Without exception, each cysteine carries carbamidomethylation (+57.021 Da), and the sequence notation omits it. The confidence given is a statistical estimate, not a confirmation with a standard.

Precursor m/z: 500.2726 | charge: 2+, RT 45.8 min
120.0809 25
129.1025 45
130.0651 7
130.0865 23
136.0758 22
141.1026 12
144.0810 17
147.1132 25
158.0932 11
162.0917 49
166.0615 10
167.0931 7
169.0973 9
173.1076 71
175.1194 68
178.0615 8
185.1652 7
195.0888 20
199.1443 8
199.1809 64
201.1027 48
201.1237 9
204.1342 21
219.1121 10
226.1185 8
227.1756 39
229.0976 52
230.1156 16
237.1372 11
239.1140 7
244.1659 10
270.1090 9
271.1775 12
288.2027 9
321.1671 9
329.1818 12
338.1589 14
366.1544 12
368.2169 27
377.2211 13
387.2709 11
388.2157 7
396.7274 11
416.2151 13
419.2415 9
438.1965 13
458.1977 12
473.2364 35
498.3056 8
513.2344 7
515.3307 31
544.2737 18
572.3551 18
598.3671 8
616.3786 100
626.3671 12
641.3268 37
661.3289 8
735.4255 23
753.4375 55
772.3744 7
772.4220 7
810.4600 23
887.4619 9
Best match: (+42.01)-FGHTQVLR (0.90)
Modifications: acetylation on the N-terminus
Theoretical neutral mass: 998.5298 Da
Mass error: +0.9 ppm
Protein match: Flagellar filament outer layer protein (flaA, Q73M00)
Observed mass: 998.531 Da
Peak annotations:
175.1194 → y1
288.2027 → y2
387.2709 → y3
515.3307 → y4
616.3786 → y5
753.4375 → y6
377.2211 → y6(2+)
810.4600 → y7
158.0932 → y1-NH3
271.1775 → y2-NH3
498.3056 → y4-NH3
598.3671 → y5-H2O
735.4255 → y6-H2O
368.2169 → y6-H2O(2+)
396.7274 → y7-H2O(2+)
229.0976 → b2-H2O
366.1544 → b3-H2O
162.0917 → a1
219.1121 → a2
167.0931 → internal-GH-CO
195.0888 → internal-GH
230.1156 → internal-TQ
239.1140 → internal-HT
329.1818 → internal-TQV
120.0809 → imm(F)

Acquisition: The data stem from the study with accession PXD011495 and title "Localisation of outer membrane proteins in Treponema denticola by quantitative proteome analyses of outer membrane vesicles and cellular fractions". Taxonomy: Treponema denticola ATCC 35405. Sample conditions: strain: ATCC 35405. The protease used was trypsin. Peptides were fragmented with HCD and the spectra were recorded on Q Exactive.